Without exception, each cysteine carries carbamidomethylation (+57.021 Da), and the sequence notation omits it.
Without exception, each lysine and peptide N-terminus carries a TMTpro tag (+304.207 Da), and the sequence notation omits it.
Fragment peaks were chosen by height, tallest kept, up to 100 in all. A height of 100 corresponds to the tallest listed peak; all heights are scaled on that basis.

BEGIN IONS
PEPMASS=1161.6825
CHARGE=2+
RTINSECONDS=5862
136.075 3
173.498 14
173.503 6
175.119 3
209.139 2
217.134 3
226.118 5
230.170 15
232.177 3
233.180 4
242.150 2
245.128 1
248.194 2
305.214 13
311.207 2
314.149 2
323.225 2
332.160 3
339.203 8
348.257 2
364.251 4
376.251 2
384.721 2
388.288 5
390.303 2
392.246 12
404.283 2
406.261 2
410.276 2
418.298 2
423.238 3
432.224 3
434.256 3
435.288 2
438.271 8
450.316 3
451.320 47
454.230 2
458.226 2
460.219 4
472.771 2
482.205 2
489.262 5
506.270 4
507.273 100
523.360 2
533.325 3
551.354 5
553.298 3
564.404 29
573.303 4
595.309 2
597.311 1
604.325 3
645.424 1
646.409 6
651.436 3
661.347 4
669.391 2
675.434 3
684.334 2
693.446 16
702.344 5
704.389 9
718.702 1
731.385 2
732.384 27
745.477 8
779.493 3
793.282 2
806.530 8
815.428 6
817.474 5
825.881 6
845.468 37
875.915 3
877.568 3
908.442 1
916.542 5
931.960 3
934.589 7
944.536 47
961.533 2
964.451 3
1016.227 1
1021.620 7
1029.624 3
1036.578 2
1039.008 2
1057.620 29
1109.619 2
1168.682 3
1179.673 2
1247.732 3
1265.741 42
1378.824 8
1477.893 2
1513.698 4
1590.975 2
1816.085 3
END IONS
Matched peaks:
- 451.320: y1
- 564.404: y2
- 693.446: y3
- 806.530: y4
- 877.568: y5
- 934.589: y6
- 1021.620: y7
- 1168.682: y8
- 1265.741: y9
- 1378.824: y10
- 1477.893: y11
- 1590.975: y12
- 1816.085: y15
- 392.246: b1
- 507.273: b2
- 604.325: b3
- 661.347: b4
- 732.384: b5
- 845.468: b6
- 944.536: b7
- 1057.620: b8
- 675.434: y3-H2O
- 1247.732: y9-H2O
- 489.262: b2-H2O
- 364.251: a1
- 704.389: a5
- 817.474: a6
- 916.542: a7
- 1029.624: a8
- 217.134: int PF-CO
- 226.118: int PGA
- 242.150: int GAL
- 245.128: int PF
- 314.149: int PFS-H2O
- 332.160: int PFS
- 339.203: int PGAL
- 438.271: int PGALV
- 460.219: int PFSGA
- 551.354: int PGALVI
- 573.303: int PFSGAL
- 305.214: whole tag
Possible sequences:
- SDPGALVIPFSGALELK (prob. 99%)
Elemental formula: C95[13C]14H178N20[15N]4O30
Monoisotopic mass: 2321.3492 Da
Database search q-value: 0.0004
Organism: Rattus norvegicus
Neutral mass: 2321.350 Da
Residues whose order the peaks leave open: none

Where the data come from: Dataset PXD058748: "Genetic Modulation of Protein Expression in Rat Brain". Derived from Rattus norvegicus. Sample conditions: material: whole brain. The enzyme used for digestion was trypsin. Spectra were recorded on Orbitrap Fusion using HCD fragmentation.